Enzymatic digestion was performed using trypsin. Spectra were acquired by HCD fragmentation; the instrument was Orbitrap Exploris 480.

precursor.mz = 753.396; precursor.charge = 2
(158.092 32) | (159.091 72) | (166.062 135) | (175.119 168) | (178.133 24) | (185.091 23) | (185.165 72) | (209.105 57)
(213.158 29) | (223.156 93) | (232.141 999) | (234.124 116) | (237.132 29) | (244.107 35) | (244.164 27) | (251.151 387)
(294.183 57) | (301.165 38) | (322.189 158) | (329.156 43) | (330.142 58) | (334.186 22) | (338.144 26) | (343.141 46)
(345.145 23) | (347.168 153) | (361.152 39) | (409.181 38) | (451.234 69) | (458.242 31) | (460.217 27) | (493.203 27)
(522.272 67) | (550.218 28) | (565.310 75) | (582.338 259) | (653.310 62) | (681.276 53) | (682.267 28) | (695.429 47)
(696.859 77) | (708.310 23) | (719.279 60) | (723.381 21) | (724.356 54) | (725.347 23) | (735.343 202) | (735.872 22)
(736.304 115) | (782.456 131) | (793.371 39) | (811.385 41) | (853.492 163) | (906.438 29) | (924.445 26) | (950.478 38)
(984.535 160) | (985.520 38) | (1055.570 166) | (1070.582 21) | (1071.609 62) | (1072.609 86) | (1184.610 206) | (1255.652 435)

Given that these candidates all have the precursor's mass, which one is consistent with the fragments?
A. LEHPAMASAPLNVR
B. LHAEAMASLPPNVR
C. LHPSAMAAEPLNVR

(B)

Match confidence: 90%
Explained peaks: 158.092 = y1-NH3, 175.119 = y1, 209.105 = int HA, 223.156 = a2, 251.151 = b2, 322.189 = b3, 451.234 = b4, 522.272 = b5, 565.310 = y5-NH3, 582.338 = y5, 653.310 = b6, 695.429 = y6, 696.859 = y13^2, 724.356 = b7, 782.456 = y7, 793.371 = b8-H2O, 811.385 = b8, 853.492 = y8, 984.535 = y9, 1055.570 = y10, 1184.610 = y11, 1255.652 = y12